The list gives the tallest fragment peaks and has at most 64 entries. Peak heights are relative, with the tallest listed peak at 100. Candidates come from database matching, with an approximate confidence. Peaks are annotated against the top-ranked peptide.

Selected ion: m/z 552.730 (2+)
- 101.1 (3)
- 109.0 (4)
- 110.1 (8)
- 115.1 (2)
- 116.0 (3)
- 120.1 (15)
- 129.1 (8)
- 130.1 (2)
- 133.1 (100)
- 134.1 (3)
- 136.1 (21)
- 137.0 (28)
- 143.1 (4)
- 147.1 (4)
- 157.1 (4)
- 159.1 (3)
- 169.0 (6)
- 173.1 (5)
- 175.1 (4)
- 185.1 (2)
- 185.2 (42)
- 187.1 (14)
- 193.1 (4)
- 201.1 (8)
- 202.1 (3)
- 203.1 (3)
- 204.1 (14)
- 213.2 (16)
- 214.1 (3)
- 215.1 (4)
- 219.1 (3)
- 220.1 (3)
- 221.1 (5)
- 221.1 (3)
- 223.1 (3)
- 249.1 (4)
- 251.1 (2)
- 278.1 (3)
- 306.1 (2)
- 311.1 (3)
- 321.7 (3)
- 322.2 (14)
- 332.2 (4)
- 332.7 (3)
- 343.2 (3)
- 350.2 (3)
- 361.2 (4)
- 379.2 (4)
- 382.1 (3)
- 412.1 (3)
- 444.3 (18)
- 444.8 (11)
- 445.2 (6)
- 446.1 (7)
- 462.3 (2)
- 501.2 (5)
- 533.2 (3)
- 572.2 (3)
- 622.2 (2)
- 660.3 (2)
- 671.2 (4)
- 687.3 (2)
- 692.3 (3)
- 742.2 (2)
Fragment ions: no ion series assigned
Candidate sequences: none found
Observed mass: 1103.445 Da

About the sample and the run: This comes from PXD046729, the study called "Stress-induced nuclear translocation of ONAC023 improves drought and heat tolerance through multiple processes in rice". Sampled organism(s): Oryza sativa. Sample details: strain: Zhonghua 11 (japonica); material: seedlings; extract: anti-FLAG immunoprecipitation, in-gel trypsin digest. Acquired on LTQ Orbitrap Velos. MS2 resolution: low (0.5 m/z tolerance).